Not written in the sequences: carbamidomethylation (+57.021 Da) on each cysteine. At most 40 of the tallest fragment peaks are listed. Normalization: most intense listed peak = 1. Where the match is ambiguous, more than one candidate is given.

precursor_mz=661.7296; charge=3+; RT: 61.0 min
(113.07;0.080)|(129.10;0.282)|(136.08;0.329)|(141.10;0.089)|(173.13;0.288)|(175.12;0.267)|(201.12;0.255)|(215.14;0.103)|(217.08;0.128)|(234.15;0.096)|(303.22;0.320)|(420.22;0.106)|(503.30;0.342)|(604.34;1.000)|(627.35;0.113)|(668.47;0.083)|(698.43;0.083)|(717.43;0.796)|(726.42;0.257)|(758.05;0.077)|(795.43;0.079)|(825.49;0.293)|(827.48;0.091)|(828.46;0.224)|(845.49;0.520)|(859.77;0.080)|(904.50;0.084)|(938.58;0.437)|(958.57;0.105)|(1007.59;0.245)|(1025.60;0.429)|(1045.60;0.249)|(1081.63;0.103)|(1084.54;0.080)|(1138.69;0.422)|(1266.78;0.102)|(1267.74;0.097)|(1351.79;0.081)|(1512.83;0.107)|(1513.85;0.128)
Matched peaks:
173.13,internal IS-CO
175.12,y1
201.12,internal IS
215.14,internal LT
217.08,a2
303.22,y2
503.30,y4
604.34,y5
627.35,b5
698.43,a6
717.43,y6
726.42,b6
825.49,b7
827.48,y7-H2O
828.46,y7-NH3
845.49,y7
938.58,b8
958.57,y8
1007.59,b9-H2O
1025.60,b9
1045.60,y9
1138.69,b10
Suggested sequence: DEILRVVISLQLTAEKR
Match confidence: 0.99
PTMs: none
Bond coverage: 11 of 16
Protein: Peroxiredoxin-6 (PRDX6, P30041)
Position in protein: 158-174
Precursor neutral mass: 1982.167 Da
Order not fixed by the main ion series: D1-R5, A14-E15

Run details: Species: Homo sapiens. Peptide fragmentation: HCD.